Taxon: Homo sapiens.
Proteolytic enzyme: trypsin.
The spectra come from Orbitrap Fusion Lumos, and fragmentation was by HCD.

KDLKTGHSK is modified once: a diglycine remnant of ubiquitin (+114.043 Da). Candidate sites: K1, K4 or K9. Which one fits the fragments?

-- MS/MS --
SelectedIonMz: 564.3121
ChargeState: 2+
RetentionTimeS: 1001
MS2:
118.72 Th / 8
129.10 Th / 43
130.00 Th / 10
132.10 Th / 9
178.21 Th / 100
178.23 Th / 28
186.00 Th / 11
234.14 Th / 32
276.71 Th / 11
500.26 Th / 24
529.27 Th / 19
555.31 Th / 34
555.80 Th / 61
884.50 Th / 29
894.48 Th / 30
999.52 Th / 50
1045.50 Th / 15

Localized to K4: KDLK[+114.0429]TGHSK. Modification at K4 explains y8^2+ at 500.26, y7 at 884.50 and y8 at 999.52; modification at K1 does not. The ions y2 at 234.14, y5 at 529.27 and b7 at 894.48 fit K4 and not K9.

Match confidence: high
Interpreted peaks: y8 999.52 | y1-18 129.10 | parent-18^2+ 555.31 | y2 234.14 | b7 894.48 | y7 884.50 | y8^2+ 500.26 | y5 529.27